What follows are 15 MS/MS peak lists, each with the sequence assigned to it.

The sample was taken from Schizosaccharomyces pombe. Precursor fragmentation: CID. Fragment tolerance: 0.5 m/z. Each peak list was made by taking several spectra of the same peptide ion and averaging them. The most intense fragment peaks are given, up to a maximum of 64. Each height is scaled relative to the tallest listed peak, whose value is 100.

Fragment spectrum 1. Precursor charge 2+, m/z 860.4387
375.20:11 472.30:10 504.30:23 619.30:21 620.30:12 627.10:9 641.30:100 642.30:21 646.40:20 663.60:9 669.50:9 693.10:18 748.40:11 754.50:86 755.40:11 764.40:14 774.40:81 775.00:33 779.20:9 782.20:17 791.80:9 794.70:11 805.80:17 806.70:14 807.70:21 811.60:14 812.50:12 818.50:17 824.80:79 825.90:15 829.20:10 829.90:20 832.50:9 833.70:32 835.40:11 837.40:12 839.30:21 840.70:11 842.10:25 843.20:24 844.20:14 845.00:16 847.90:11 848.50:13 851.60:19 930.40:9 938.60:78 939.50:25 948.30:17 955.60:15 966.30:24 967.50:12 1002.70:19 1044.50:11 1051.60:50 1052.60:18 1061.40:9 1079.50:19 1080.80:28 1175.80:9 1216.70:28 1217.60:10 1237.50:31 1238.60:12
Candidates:
* GDYFGELALIHETVR (99%)
Species: Schizosaccharomyces pombe
Annotation: 375.20 is y3; 504.30 is y4; 641.30 is y5; 754.50 is y6; 938.60 is y8; 1051.60 is y9; 1237.50 is y11; 619.30 is y11^2; 693.10 is y12^2; 774.40 is y13^2; 782.20 is b7; 966.30 is b9; 1079.50 is b10; 1216.70 is b11; 835.40 is b8-H2O; 851.60 is parent-H2O^2; 642.30 is y5 isotope; 755.40 is y6 isotope; 939.50 is y8 isotope; 1052.60 is y9 isotope; 1217.60 is b11 isotope; 1238.60 is y11 isotope

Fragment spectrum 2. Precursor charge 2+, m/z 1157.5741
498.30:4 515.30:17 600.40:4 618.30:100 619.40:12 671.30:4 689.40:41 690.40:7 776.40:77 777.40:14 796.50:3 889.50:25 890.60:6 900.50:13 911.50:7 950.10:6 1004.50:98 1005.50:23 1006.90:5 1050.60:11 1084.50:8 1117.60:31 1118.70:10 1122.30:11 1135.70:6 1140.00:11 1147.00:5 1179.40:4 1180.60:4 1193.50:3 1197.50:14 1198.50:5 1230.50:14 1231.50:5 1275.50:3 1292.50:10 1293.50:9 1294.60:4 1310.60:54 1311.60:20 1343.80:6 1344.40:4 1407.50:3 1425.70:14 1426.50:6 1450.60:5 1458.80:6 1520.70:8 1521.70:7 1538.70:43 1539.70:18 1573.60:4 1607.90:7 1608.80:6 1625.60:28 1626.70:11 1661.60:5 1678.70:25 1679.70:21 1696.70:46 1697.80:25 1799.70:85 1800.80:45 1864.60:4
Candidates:
* DVSNVPEDDLLIDISAPASTSR (99%)
Species: Schizosaccharomyces pombe
Annotation: 618.30 is y6; 689.40 is y7; 776.40 is y8; 889.50 is y9; 1004.50 is y10; 1117.60 is y11; 1230.50 is y12; 1343.80 is y13; 1458.80 is y14; 1799.70 is y17; 900.50 is y17^2; 950.10 is y18^2; 1006.90 is y19^2; 1050.60 is y20^2; 515.30 is b5; 1084.50 is b10; 1197.50 is b11; 1310.60 is b12; 1425.70 is b13; 1538.70 is b14; 1696.70 is b16; 600.40 is y6-H2O; 671.30 is y7-H2O; 498.30 is b5-NH3; 1179.40 is b11-H2O; 1180.60 is b11-NH3; 1292.50 is b12-H2O; 1407.50 is b13-H2O; 1520.70 is b14-H2O; 1607.90 is b15-H2O; 1678.70 is b16-H2O; 619.40 is y6 isotope; 690.40 is y7 isotope; 777.40 is y8 isotope; 890.60 is y9 isotope; 1005.50 is y10 isotope; 1118.70 is y11 isotope; 1198.50 is b11 isotope; 1231.50 is y12 isotope; 1293.50 is b12-H2O isotope; 1311.60 is b12 isotope; 1426.50 is b13 isotope; 1539.70 is b14 isotope; 1679.70 is b16-H2O isotope; 1697.80 is b16 isotope; 1800.80 is y17 isotope

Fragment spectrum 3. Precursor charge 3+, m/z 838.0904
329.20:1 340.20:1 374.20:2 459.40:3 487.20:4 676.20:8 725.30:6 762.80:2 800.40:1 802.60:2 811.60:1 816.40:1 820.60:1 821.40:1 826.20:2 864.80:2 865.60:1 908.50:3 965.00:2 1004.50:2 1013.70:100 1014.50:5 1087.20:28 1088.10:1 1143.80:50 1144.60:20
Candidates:
* IILFPISSSSYLSSASETSGNSHK (90%)
Species: Schizosaccharomyces pombe
Annotation: 864.80 is y17^2; 908.50 is y18^2; 1013.70 is y20^2; 676.20 is y20^3; 1087.20 is y21^2; 1143.80 is y22^2; 487.20 is b4; 459.40 is a4

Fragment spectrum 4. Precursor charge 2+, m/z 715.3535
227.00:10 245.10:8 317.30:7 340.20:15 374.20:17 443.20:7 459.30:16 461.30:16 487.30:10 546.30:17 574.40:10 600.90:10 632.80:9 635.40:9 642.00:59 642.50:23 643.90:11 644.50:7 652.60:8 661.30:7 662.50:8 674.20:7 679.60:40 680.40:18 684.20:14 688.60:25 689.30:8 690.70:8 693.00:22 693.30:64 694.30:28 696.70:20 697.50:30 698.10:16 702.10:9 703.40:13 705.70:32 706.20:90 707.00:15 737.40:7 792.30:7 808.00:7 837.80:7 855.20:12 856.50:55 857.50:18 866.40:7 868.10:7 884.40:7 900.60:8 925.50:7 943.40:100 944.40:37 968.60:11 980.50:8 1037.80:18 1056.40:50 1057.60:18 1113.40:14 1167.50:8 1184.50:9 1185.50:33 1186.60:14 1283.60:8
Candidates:
* FPELSYFNDAVK (99%)
Species: Schizosaccharomyces pombe
Annotation: 317.30 is y3; 546.30 is y5; 693.30 is y6; 856.50 is y7; 943.40 is y8; 1056.40 is y9; 1185.50 is y10; 642.00 is y11^2; 245.10 is b2; 374.20 is b3; 487.30 is b4; 574.40 is b5; 737.40 is b6; 884.40 is b7; 1113.40 is b9; 1184.50 is b10; 1283.60 is b11; 925.50 is y8-H2O; 227.00 is b2-H2O; 866.40 is b7-H2O; 980.50 is b8-H2O; 459.30 is a4; 1167.50 is b10-NH3 or y10-H2O; 706.20 is parent-H2O^2; 694.30 is y6 isotope; 857.50 is y7 isotope; 944.40 is y8 isotope; 1057.60 is y9 isotope; 1186.60 is y10 isotope

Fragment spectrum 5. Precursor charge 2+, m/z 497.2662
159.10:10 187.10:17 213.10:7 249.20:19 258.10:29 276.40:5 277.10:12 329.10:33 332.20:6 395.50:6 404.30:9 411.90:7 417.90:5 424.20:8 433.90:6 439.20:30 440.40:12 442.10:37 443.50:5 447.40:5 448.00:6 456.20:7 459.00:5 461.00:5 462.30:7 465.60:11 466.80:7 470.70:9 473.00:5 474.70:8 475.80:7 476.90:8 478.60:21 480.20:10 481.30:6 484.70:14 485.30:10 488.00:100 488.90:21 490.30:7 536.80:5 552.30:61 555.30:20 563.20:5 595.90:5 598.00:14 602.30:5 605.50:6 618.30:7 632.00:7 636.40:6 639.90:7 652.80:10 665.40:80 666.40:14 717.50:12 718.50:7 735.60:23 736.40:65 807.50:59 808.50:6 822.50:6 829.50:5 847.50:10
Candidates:
* DAAAIIYEK (99%)
Species: Schizosaccharomyces pombe
Annotation: 439.20 is y3; 552.30 is y4; 277.10 is y4^2; 665.40 is y5; 736.40 is y6; 807.50 is y7; 404.30 is y7^2; 187.10 is b2; 258.10 is b3; 329.10 is b4; 442.10 is b5; 555.30 is b6; 847.50 is b8; 424.20 is b5-H2O; 829.50 is b8-H2O; 159.10 is a2; 488.00 is parent-H2O^2; 440.40 is y3 isotope; 666.40 is y5 isotope; 808.50 is y7 isotope

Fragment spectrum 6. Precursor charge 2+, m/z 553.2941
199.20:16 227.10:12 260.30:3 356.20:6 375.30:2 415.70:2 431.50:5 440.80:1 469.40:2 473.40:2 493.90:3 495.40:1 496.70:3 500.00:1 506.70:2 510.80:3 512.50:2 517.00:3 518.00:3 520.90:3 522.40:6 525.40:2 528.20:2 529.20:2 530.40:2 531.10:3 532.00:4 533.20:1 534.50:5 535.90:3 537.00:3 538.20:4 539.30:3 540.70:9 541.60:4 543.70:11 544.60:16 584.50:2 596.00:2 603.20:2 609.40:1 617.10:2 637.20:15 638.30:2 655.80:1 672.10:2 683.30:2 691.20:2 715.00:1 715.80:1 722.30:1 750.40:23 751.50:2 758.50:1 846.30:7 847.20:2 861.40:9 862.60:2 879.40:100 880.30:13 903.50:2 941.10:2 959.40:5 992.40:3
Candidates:
* IIELDM(+15.99)DLK (99%)
Species: Schizosaccharomyces pombe
Annotation: 260.30 is y2; 375.30 is y3; 637.20 is y5; 750.40 is y6; 879.40 is y7; 992.40 is y8; 496.70 is y8^2; 227.10 is b2; 356.20 is b3; 469.40 is b4; 846.30 is b7; 959.40 is b8; 861.40 is y7-H2O; 199.20 is a2; 638.30 is y5 isotope; 751.50 is y6 isotope; 847.20 is b7 isotope; 862.60 is y7-H2O isotope; 880.30 is y7 isotope

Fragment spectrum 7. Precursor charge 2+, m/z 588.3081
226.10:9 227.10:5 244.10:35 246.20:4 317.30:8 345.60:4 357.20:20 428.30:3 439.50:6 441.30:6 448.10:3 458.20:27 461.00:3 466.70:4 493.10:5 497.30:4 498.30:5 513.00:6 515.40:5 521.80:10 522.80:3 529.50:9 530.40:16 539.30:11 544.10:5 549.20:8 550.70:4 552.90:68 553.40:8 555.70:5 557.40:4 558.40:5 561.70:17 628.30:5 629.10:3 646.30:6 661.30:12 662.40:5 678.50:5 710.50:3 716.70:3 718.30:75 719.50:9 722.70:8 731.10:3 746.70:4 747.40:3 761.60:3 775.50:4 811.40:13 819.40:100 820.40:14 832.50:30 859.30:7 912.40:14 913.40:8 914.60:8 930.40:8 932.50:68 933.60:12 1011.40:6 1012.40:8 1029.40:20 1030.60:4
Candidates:
* DQLTGMNVAVK (99%)
Species: Schizosaccharomyces pombe
Annotation: 246.20 is y2; 317.30 is y3; 530.40 is y5; 661.30 is y6; 718.30 is y7; 819.40 is y8; 932.50 is y9; 466.70 is y9^2; 244.10 is b2; 357.20 is b3; 458.20 is b4; 646.30 is b6; 859.30 is b8; 930.40 is b9; 1029.40 is b10; 521.80 is y10-H2O^2; 226.10 is b2-H2O; 441.30 is b4-NH3; 497.30 is b5-H2O; 628.30 is b6-H2O; 912.40 is b9-H2O; 1011.40 is b10-H2O; 1012.40 is b10-NH3; 662.40 is y6 isotope; 820.40 is y8 isotope; 933.60 is y9 isotope; 1030.60 is b10 isotope

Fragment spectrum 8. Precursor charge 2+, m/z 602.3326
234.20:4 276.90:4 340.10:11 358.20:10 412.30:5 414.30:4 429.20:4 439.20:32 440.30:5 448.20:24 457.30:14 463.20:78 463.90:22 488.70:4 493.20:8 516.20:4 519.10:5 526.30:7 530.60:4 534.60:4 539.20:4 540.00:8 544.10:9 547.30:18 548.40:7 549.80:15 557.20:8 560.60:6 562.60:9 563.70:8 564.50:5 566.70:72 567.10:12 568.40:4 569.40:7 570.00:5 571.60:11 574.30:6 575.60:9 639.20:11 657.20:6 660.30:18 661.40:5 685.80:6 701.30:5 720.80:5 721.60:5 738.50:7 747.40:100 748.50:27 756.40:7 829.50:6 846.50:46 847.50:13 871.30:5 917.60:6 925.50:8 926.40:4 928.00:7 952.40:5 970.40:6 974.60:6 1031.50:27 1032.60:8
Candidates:
* ATGGAVSLVDVSK (99%)
Species: Schizosaccharomyces pombe
Annotation: 234.20 is y2; 448.20 is y4; 547.30 is y5; 660.30 is y6; 747.40 is y7; 846.50 is y8; 917.60 is y9; 974.60 is y10; 1031.50 is y11; 566.70 is y12^2; 358.20 is b5; 457.30 is b6; 544.10 is b7; 657.20 is b8; 756.40 is b9; 871.30 is b10; 970.40 is b11; 829.50 is y8-NH3; 340.10 is b5-H2O; 439.20 is b6-H2O; 526.30 is b7-H2O; 639.20 is b8-H2O; 738.50 is b9-H2O; 952.40 is b11-H2O; 429.20 is a6; 440.30 is b6-H2O isotope; 548.40 is y5 isotope; 661.40 is y6 isotope; 748.50 is y7 isotope; 847.50 is y8 isotope; 1032.60 is y11 isotope

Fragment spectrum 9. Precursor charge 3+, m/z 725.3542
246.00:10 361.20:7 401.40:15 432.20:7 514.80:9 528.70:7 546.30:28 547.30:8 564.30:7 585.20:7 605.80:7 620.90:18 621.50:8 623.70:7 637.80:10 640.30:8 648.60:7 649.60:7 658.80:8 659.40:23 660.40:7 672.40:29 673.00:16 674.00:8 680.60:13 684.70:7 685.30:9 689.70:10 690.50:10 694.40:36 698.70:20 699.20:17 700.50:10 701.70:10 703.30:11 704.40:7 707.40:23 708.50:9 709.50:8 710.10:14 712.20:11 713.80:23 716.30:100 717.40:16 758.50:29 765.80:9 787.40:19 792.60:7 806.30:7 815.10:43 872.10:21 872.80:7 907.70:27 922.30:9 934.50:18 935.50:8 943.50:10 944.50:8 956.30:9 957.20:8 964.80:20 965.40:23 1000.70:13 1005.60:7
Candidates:
* IAM(+15.99)VDNHVC(+57.02)LAFAGLNADAR (99%)
Species: Schizosaccharomyces pombe
Annotation: 361.20 is y3; 432.20 is y4; 659.40 is y6; 716.30 is y7; 787.40 is y8; 934.50 is y9; 1005.60 is y10; 640.30 is y12^2; 689.70 is y13^2; 922.30 is y17^2; 528.70 is b9^2; 620.90 is b11^2; 694.40 is b12^2; 872.10 is b16^2; 907.70 is b17^2; 1000.70 is b19^2; 546.30 is y5 or b5; 815.10 is y15^2 or b15^2; 717.40 is y7 isotope; 935.50 is y9 isotope

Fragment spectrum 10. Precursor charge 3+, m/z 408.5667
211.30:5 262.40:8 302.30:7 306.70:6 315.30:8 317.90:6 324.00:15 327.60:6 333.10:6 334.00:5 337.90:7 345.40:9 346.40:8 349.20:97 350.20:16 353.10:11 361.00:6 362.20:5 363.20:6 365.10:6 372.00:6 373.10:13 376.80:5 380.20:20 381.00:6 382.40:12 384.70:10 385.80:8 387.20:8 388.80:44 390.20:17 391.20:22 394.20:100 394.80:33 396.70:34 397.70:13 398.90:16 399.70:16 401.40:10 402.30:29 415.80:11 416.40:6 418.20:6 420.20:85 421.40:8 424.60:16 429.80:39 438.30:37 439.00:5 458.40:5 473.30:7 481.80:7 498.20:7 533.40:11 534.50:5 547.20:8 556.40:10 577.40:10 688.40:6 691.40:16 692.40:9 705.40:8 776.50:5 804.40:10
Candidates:
* AVHGLVNLASSR (99%)
Species: Schizosaccharomyces pombe
Annotation: 349.20 is y3; 420.20 is y4; 533.40 is y5; 577.40 is b6; 691.40 is b7; 804.40 is b8; 438.30 is b9^2; 481.80 is b10^2; 350.20 is y3 isotope; 421.40 is y4 isotope; 534.50 is y5 isotope; 692.40 is b7 isotope

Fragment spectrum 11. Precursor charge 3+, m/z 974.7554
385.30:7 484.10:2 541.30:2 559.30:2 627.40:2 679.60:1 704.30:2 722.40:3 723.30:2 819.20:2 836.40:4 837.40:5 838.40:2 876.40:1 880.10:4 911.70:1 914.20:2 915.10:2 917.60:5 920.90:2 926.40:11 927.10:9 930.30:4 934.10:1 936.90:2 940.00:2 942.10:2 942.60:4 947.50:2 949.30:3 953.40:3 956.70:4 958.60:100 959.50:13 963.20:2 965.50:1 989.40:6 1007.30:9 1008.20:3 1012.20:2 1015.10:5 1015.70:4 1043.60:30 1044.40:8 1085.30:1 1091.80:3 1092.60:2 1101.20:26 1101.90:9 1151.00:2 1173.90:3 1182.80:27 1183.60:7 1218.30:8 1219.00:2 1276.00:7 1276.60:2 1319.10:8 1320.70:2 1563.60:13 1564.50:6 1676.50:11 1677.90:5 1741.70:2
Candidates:
* DGLSDAYDGLPM(+15.99)GNAAELC(+57.02)AEEHSIDR (90%)
Species: Schizosaccharomyces pombe
Annotation: 836.40 is y15^2; 958.60 is y17^2; 1015.10 is y18^2; 1043.60 is y19^2; 1101.20 is y20^2; 1182.80 is y21^2; 1218.30 is y22^2; 1319.10 is y24^2; 917.60 is y25^3; 722.40 is b7; 837.40 is b8; 1007.30 is b10; 949.30 is y17-H2O^2; 1091.80 is y20-H2O^2; 819.20 is b8-H2O; 989.40 is b10-H2O; 1676.50 is b17-NH3; 723.30 is b7 isotope; 838.40 is b8 isotope; 1008.20 is b10 isotope

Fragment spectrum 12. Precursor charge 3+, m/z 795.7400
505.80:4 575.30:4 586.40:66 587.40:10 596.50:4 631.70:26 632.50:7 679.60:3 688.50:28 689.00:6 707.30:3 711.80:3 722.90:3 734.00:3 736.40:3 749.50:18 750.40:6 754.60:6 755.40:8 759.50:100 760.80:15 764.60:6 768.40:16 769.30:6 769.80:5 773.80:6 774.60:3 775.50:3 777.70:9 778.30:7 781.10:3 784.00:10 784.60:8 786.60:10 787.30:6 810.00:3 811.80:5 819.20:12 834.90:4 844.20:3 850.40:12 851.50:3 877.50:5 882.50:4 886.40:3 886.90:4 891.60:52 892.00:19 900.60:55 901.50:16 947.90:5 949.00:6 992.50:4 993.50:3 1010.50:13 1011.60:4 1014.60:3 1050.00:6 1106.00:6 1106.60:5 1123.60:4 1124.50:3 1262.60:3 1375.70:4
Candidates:
* DIVQHLPQM(+15.99)IAIC(+57.02)TYPSNLR (99%)
Species: Schizosaccharomyces pombe
Annotation: 586.40 is y5; 749.50 is y6; 850.40 is y7; 1010.50 is y8; 1123.60 is y9; 596.50 is b10^2; 1262.60 is b11; 631.70 is b11^2; 1375.70 is b12; 768.40 is b13^2; 819.20 is b14^2; 900.60 is b15^2; 949.00 is b16^2; 575.30 is b5-H2O; 786.60 is b7-NH3; 759.50 is b13-H2O^2; 891.60 is b15-H2O^2; 688.50 is b12^2 or b6-H2O; 587.40 is y5 isotope; 750.40 is y6 isotope; 851.50 is y7 isotope; 1011.60 is y8 isotope; 1124.50 is y9 isotope

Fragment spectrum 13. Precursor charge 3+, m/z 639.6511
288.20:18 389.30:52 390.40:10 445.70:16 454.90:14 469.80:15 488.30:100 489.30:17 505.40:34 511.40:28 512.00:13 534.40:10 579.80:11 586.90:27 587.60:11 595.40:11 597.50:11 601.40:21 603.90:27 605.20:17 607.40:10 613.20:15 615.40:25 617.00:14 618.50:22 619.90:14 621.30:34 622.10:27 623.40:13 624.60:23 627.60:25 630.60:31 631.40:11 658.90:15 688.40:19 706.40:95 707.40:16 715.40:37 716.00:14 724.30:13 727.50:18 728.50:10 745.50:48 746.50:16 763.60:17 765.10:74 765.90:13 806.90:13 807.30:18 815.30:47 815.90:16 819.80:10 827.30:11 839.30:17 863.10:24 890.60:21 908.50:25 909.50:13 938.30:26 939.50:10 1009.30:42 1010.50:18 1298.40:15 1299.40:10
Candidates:
* FDDQFADVAYGSLVTIR (99%)
Species: Schizosaccharomyces pombe
Annotation: 288.20 is y2; 389.30 is y3; 488.30 is y4; 601.40 is y5; 688.40 is y6; 745.50 is y7; 908.50 is y8; 454.90 is y8^2; 597.50 is y11^2; 706.40 is y13^2; 724.30 is b6; 839.30 is b7; 938.30 is b8; 469.80 is b8^2; 1009.30 is b9; 505.40 is b9^2; 586.90 is b10^2; 615.40 is b11^2; 658.90 is b12^2; 715.40 is b13^2; 765.10 is b14^2; 815.30 is b15^2; 863.10 is b16-H2O^2; 390.40 is y3 isotope; 489.30 is y4 isotope; 746.50 is y7 isotope; 909.50 is y8 isotope

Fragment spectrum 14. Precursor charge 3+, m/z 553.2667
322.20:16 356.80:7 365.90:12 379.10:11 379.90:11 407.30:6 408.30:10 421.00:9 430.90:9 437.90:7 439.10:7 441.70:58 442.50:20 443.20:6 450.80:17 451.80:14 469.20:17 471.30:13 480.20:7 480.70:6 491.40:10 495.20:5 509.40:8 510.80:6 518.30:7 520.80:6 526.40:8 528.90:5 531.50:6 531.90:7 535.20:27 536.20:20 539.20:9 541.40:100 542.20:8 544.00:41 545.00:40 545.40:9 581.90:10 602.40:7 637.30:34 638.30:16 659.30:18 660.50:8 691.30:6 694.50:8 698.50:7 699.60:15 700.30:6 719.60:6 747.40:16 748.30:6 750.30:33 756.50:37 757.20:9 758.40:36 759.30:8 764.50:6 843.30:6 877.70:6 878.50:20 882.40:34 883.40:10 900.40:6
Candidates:
* DHSVYGVGSGYEFLK (99%)
Species: Schizosaccharomyces pombe
Annotation: 407.30 is y3; 900.40 is y8; 450.80 is y8^2; 528.90 is y10^2; 602.40 is b5; 659.30 is b6; 758.40 is b7; 408.30 is b8^2; 518.30 is y4-H2O; 322.20 is b3-H2O; 471.30 is b10-H2O^2; 747.40 is b14-H2O^2; 699.60 is y5 or b13^2; 756.50 is y6 or b14^2; 759.30 is b7 isotope

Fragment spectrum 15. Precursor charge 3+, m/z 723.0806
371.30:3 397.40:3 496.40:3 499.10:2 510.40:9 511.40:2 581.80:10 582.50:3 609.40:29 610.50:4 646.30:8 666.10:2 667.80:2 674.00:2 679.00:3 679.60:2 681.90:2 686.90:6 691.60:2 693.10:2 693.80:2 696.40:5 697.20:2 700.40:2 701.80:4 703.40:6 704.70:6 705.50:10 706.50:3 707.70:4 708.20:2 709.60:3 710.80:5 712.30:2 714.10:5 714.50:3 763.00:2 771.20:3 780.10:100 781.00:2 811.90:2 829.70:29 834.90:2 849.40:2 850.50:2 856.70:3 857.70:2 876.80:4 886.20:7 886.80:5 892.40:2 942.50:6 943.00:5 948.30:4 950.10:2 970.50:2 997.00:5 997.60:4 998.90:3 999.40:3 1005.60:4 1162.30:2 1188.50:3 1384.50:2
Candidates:
* AVILLVPGLEPSQFGFQPVR (99%)
Species: Schizosaccharomyces pombe
Annotation: 371.30 is y3; 703.40 is y6; 581.80 is y10^2; 780.10 is y14^2; 829.70 is y15^2; 886.20 is y16^2; 942.50 is y17^2; 397.40 is b4; 510.40 is b5; 609.40 is b6; 1005.60 is b10; 646.30 is y5 or y11^2; 511.40 is b5 isotope; 610.50 is b6 isotope